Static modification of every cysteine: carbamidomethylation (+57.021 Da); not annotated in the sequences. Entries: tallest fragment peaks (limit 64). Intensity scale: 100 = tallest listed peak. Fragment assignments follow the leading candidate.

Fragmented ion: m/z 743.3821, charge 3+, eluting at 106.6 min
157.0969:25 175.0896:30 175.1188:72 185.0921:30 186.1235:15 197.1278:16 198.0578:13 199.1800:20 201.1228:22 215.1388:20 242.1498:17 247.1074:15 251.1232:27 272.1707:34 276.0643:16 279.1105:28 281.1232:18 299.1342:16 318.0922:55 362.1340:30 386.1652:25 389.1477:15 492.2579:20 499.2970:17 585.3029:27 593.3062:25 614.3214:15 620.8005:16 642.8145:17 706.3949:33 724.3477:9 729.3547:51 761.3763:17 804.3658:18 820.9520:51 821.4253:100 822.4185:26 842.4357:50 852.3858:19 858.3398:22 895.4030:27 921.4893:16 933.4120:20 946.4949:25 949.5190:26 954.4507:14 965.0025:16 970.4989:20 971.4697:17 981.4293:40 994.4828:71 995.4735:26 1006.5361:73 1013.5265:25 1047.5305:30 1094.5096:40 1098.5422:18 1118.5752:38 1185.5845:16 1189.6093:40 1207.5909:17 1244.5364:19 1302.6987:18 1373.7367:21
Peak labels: y1 = 175.1188 | y7 = 761.3763 | y9 = 946.4949 | y10 = 1047.5305 | y11 = 1118.5752 | y12 = 1189.6093 | y13 = 1302.6987 | y14 = 1373.7367 | y17^2 = 820.9520 | y19^2 = 921.4893 | y20^2 = 965.0025 | y21^2 = 1013.5265 | y6-H2O = 614.3214 | a2 = 175.0896 | internal VAA = 242.1498 | internal PSN-H2O = 281.1232 | internal PSN = 299.1342 | internal PSNS = 386.1652
Rank 1: AMPSNSPVAALAATGKEEGLSAR
Posterior probability: 99%
Chemical formula: C93H158N28O33S; Calculated mass: 2227.1267 Da; Backbone bonds with an ion: 12 of 22; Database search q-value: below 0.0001; Precursor neutral mass: 2227.124 Da

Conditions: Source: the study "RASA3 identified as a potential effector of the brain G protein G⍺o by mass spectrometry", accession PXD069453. The sample is from Mus musculus. Conditions of this sample: material: whole brain lysate immunoprecipitate; treatment: anti-Gαo IP, GTPγS; dose: 100 µM nucleotide; extract: gel plug in-gel tryptic digest. Peptides were generated by digestion with trypsin. Acquisition was done on Q Exactive Plus.